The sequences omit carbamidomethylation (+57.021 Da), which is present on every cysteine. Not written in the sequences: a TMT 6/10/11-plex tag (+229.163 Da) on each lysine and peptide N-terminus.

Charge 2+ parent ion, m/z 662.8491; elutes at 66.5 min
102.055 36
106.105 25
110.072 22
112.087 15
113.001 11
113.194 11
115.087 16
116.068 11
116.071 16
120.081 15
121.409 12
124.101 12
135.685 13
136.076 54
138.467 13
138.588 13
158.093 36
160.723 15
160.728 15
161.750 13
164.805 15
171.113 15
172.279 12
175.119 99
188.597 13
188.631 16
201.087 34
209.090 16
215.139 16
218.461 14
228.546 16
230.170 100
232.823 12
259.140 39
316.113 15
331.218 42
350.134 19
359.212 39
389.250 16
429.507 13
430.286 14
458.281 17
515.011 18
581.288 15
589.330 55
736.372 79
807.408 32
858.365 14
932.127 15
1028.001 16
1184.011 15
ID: EVYDAELTR (98%)
Modified residues: only the fixed ones; Calculated mass: 1323.6873 Da; Explained intensity: 62%; Backbone bonds with an ion: 6 of 8; Precursor neutral mass: 1323.684 Da; Order taken from the database: Y3-D4, L7-T8
Peak labels: whole tag at 230.170; y1 at 175.119; b4 at 736.372; y5 at 589.330; imm. Y at 136.076; a1 at 331.218; y2-NH3 at 259.140; b1 at 359.212; y1-NH3 at 158.093; imm. E at 102.055; int AE at 201.087; b5 at 807.408; int YDA at 350.134; b2 at 458.281; int LT at 215.139; y3 at 389.250; imm. R-NH3 at 112.087; int DAE at 316.113; a2 at 430.286

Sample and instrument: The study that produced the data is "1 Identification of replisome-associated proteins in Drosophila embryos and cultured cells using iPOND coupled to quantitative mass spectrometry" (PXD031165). The sample originates from Drosophila melanogaster. Experimental condition: material: whole embryos; time: 3-5 h after egg laying (post-MZT); extract: iPOND streptavidin pull-down of EdU-labelled nascent chromatin; multiplexed conditions: EdU pulse and thymidine chase replicates. Proteins were subjected to digestion with trypsin. Fragmentation method: HCD.